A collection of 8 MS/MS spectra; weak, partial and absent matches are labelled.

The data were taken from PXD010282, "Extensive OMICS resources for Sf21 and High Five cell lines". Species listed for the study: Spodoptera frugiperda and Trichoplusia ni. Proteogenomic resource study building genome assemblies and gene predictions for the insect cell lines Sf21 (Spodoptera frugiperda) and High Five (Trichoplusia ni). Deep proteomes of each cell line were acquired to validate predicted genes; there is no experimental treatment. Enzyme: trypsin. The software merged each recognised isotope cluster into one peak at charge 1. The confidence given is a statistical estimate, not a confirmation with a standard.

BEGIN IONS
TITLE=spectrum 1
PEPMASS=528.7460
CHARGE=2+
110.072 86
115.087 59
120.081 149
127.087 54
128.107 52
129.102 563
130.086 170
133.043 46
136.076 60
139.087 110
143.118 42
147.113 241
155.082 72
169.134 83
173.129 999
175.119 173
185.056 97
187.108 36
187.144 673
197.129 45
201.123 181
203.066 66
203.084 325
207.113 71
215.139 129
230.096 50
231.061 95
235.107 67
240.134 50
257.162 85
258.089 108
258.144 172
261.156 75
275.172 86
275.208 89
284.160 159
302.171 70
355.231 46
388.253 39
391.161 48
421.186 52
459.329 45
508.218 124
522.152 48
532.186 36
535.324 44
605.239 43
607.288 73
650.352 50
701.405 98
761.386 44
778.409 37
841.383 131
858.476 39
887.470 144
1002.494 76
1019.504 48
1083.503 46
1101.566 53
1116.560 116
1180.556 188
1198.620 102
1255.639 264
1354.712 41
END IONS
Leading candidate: M(+15.99)MQDFIQK - 60%; or MM(+15.99)QDFIQK - 30%
The peaks do not settle the modification site.
Fragment annotation (first sequence):
| m/z | ion |
|---|---|
| 147.113 | y1 |
| 275.172 | y2 |
| 388.253 | y3 |
| 535.324 | y4 |
| 650.352 | y5 |
| 778.409 | y6 |
| 129.102 | y1-18 |
| 130.086 | y1-17 |
| 257.162 | y2-18 |
| 258.144 | y2-17 |
| 761.386 | y6-17 |
| 605.239 | b5-64 |
| 120.081 | Imm-F |

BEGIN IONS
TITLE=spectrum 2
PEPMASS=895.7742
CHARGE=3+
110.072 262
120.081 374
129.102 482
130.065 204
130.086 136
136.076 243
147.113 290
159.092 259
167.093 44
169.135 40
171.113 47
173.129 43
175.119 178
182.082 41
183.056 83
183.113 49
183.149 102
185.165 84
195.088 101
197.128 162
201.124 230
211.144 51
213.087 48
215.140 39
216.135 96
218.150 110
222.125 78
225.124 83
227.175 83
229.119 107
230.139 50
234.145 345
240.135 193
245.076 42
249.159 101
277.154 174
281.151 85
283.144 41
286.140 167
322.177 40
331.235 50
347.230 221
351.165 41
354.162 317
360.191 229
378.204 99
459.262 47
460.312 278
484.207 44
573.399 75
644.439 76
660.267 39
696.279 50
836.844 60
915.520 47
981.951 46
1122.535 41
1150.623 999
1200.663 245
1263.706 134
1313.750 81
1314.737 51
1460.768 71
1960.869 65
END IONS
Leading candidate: (-17.03)-QKDEEM(+15.99)VVGHFEDELQQAILLSK - 90%
Error: +0.2 ppm
Bond coverage: 9 of 22
Protein: G kinase-anchoring protein 1 (LOC118273922, A0A2H1VVD9)
Fragment annotation:
| m/z | ion |
|---|---|
| 147.113 | y1 |
| 234.145 | y2 |
| 347.230 | y3 |
| 460.312 | y4 |
| 573.399 | y5 |
| 644.439 | y6 |
| 240.135 | b2 |
| 484.207 | b4 |
| 836.844 | b14^2+ |
| 129.102 | y1-18 |
| 130.086 | y1-17 |
| 216.135 | y2-18 |
| 222.125 | b2-18 |
| 110.072 | Imm-H |
| 120.081 | Imm-F |

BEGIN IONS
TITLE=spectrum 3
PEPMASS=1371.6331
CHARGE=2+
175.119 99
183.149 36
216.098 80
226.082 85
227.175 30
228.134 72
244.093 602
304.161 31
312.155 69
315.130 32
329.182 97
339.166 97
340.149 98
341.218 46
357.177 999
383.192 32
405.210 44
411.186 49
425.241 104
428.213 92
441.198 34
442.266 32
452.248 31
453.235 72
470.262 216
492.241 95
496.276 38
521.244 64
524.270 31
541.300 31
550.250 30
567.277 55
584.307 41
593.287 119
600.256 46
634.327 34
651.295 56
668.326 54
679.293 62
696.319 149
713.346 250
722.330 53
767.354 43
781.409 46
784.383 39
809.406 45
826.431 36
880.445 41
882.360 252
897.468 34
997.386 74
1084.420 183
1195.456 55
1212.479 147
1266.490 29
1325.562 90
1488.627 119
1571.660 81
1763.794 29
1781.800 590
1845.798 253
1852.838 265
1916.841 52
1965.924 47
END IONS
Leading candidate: NELLNEIAPIM(+15.99)YLQSDC(+57.02)ETSTER - 99%
Error: -0.3 ppm
Bond coverage: 19 of 22
Fragment annotation:
| m/z | ion |
|---|---|
| 175.119 | y1 |
| 304.161 | y2 |
| 405.210 | y3 |
| 492.241 | y4 |
| 593.287 | y5 |
| 722.330 | y6 |
| 882.360 | y7 |
| 997.386 | y8 |
| 1084.420 | y9 |
| 1212.479 | y10 |
| 1325.562 | y11 |
| 1488.627 | y12 |
| 1845.798 | y15 |
| 1916.841 | y16 |
| 244.093 | b2 |
| 357.177 | b3 |
| 470.262 | b4 |
| 584.307 | b5 |
| 713.346 | b6 |
| 826.431 | b7 |
| 897.468 | b8 |
| 1195.456 | y10-17 |
| 1571.660 | y13-64 |
| 1781.800 | y15-64 |
| 1852.838 | y16-64 |
| 1965.924 | y17-64 |
| 226.082 | b2-18 |
| 339.166 | b3-18 |
| 340.149 | b3-17 |
| 452.248 | b4-18 |
| 453.235 | b4-17 |
| 567.277 | b5-17 |
| 696.319 | b6-17 |
| 809.406 | b7-17 |
| 880.445 | b8-17 |
| 216.098 | a2 |
| 329.182 | a3 |
| 442.266 | a4 |
| 227.175 | int(LL) |
| 228.134 | int(LN) |
| 341.218 | int(LLN) |
| 428.213 | int(NEIA) |
| 521.244 | int(PIM(+15.99)Y) |
| 634.327 | int(PIM(+15.99)YL) |

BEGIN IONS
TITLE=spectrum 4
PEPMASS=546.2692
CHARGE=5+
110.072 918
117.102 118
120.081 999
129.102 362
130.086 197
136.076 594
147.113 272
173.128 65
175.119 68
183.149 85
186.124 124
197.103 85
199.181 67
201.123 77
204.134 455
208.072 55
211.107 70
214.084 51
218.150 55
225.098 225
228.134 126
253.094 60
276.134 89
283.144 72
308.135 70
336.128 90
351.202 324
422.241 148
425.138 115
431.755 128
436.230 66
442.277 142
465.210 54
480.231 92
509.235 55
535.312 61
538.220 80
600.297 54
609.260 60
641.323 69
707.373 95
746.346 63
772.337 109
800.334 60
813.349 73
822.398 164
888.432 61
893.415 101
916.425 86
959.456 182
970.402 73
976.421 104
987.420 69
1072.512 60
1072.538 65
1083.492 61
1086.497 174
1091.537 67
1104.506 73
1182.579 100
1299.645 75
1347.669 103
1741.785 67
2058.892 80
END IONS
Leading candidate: VQSHPTEHTSLYFQLHDGDIAFGK - 99%
Error: +0.3 ppm
Bond coverage: 13 of 23
Protein: Elongator complex protein 1 (LOC118273976, A0A9R0DBN2)
Fragment annotation:
| m/z | ion |
|---|---|
| 147.113 | y1 |
| 204.134 | y2 |
| 351.202 | y3 |
| 422.241 | y4 |
| 707.373 | y7 |
| 822.398 | y8 |
| 959.456 | y9 |
| 480.231 | y9^2+ |
| 1072.538 | y10 |
| 1347.669 | y12 |
| 228.134 | b2 |
| 916.425 | b8 |
| 509.235 | b9^2+ |
| 1104.506 | b10 |
| 129.102 | y1-18 |
| 130.086 | y1-17 |
| 186.124 | y2-18 |
| 1182.579 | y11-18 |
| 211.107 | b2-17 |
| 1086.497 | b10-18 |
| 600.297 | b11-18^2+ |
| 888.432 | a8 |
| 173.128 | int(SL-28) |
| 197.103 | int(SH-28) |
| 201.123 | int(SL) |
| 225.098 | int(SH) |
| 253.094 | int(HD) |
| 276.134 | int(FQ) |
| 425.138 | int(HDGD) |
| 465.210 | int(HPTE) |
| 110.072 | Imm-H |
| 120.081 | Imm-F |
| 136.076 | Imm-Y |

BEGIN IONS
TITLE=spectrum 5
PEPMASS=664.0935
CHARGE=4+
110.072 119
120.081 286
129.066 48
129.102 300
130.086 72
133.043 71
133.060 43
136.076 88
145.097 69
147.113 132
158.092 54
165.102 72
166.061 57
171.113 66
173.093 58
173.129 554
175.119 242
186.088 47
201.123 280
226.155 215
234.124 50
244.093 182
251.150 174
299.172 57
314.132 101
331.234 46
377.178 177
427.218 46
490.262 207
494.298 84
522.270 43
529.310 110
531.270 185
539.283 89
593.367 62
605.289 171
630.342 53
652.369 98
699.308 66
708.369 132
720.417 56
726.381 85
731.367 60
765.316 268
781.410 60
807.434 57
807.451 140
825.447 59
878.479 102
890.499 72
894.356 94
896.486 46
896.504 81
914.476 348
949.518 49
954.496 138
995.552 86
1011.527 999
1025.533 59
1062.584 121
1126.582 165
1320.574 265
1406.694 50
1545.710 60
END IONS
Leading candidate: IHTSTVSVAVLPKPTDIEC(+57.02)DISDR - 99%
Error: +0.8 ppm
Bond coverage: 13 of 23
Fragment annotation:
| m/z | ion |
|---|---|
| 175.119 | y1 |
| 377.178 | y3 |
| 490.262 | y4 |
| 605.289 | y5 |
| 765.316 | y6 |
| 894.356 | y7 |
| 1320.574 | y11 |
| 1545.710 | y13 |
| 251.150 | b2 |
| 726.381 | b7 |
| 825.447 | b8 |
| 896.486 | b9 |
| 995.552 | b10 |
| 158.092 | y1-17 |
| 522.270 | b5-18 |
| 708.369 | b7-18 |
| 807.434 | b8-18 |
| 878.479 | b9-18 |
| 427.218 | int(PTDI) |
| 539.283 | int(PKPTD) |
| 652.369 | int(PKPTDI) |
| 110.072 | Imm-H |
| 133.043 | Imm-C(cam) |

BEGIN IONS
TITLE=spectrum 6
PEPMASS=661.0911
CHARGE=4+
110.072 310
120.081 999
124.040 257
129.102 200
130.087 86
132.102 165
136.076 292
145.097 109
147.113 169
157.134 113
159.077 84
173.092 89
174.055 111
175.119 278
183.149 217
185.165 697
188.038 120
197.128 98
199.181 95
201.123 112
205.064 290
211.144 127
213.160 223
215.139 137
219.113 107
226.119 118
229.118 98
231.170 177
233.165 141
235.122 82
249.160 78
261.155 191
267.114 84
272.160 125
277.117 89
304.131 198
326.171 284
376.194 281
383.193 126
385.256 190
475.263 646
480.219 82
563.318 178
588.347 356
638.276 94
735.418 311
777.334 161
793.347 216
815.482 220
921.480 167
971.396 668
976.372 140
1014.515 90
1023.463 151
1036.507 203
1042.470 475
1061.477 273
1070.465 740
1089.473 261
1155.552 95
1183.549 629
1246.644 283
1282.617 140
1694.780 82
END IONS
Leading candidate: VIPSDHPHEGNVLPLDGEFLVNSR - 90%
Error: +2.1 ppm
Bond coverage: 11 of 23
Fragment annotation:
| m/z | ion |
|---|---|
| 175.119 | y1 |
| 376.194 | y3 |
| 475.263 | y4 |
| 588.347 | y5 |
| 735.418 | y6 |
| 921.480 | y8 |
| 1036.507 | y9 |
| 1246.644 | y11 |
| 213.160 | b2 |
| 1183.549 | b11 |
| 1282.617 | b12 |
| 185.165 | a2 |
| 1155.552 | a11 |
| 326.171 | int(PLD) |
| 383.193 | int(PLDG) |
| 110.072 | Imm-H |
| 120.081 | Imm-F |

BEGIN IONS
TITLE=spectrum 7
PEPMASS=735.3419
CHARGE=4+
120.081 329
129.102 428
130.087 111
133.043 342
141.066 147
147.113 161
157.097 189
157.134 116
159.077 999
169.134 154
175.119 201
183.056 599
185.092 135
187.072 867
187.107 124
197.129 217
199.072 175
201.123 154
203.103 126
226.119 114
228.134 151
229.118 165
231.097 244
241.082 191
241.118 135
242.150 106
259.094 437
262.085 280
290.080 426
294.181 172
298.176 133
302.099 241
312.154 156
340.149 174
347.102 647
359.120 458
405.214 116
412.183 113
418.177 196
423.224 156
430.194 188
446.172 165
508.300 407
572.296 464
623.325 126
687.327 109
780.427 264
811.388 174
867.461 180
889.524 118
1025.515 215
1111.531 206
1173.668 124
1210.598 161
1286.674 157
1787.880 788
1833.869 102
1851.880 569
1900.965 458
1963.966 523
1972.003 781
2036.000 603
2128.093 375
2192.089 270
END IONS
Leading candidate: DADGVC(+57.02)EGVAIGGDRYPGTTFIDHLM(+15.99)R - 90%
Error: -0.0 ppm
Bond coverage: 9 of 26
Fragment annotation:
| m/z | ion |
|---|---|
| 175.119 | y1 |
| 572.296 | y4 |
| 687.327 | y5 |
| 1851.880 | y16 |
| 2036.000 | y18 |
| 2192.089 | y20 |
| 187.072 | b2 |
| 302.099 | b3 |
| 359.120 | b4 |
| 508.300 | y4-64 |
| 623.325 | y5-64 |
| 1787.880 | y16-64 |
| 1833.869 | y16-18 |
| 1900.965 | y17-64 |
| 1972.003 | y18-64 |
| 2128.093 | y20-64 |
| 159.077 | a2 |
| 228.134 | int(GVA) |
| 242.150 | int(AIG) |
| 347.102 | int(C(+57.02)EG) |
| 446.172 | int(GVC(+57.02)E) |
| 120.081 | Imm-F |
| 133.043 | Imm-C(cam) |

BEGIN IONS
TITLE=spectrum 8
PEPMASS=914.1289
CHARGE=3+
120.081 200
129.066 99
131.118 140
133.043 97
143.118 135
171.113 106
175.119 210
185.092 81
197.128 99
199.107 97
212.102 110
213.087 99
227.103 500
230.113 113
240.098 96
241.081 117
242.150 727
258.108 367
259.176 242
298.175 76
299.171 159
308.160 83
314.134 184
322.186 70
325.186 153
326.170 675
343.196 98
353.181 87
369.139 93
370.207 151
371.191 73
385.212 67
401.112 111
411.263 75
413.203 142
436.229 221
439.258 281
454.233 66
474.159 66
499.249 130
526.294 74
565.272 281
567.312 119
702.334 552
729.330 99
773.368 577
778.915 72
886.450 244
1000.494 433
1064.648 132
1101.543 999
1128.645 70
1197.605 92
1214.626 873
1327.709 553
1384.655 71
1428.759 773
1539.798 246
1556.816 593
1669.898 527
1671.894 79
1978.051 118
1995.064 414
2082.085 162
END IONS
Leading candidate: AGLQEC(+57.02)SPEVLQTLLTNLAHENFR - 99%
Error: -0.1 ppm
Bond coverage: 20 of 23
Fragment annotation:
| m/z | ion |
|---|---|
| 175.119 | y1 |
| 322.186 | y2 |
| 436.229 | y3 |
| 565.272 | y4 |
| 702.334 | y5 |
| 773.368 | y6 |
| 886.450 | y7 |
| 1000.494 | y8 |
| 1101.543 | y9 |
| 1214.626 | y10 |
| 1327.709 | y11 |
| 1428.759 | y12 |
| 1556.816 | y13 |
| 778.915 | y13^2+ |
| 1669.898 | y14 |
| 1995.064 | y17 |
| 2082.085 | y18 |
| 129.066 | b2 |
| 242.150 | b3 |
| 370.207 | b4 |
| 499.249 | b5 |
| 1197.605 | y10-17 |
| 1539.798 | y13-17 |
| 1978.051 | y17-17 |
| 353.181 | b4-17 |
| 143.118 | int(GL-28) |
| 171.113 | int(GL) |
| 185.092 | int(SP) |
| 199.107 | int(PE-28) |
| 212.102 | int(QT-18) |
| 227.103 | int(PE) |
| 230.113 | int(QT) |
| 240.098 | int(QE-18) |
| 258.108 | int(QE) |
| 299.171 | int(GLQ) |
| 308.160 | int(PEV-18) |
| 314.134 | int(SPE) |
| 325.186 | int(LQT-18) |
| 326.170 | int(PEV) |
| 343.196 | int(LQT) |
| 371.191 | int(LQE) |
| 413.203 | int(SPEV) |
| 439.258 | int(PEVL) |
| 567.312 | int(PEVLQ) |
| 120.081 | Imm-F |
| 133.043 | Imm-C(cam) |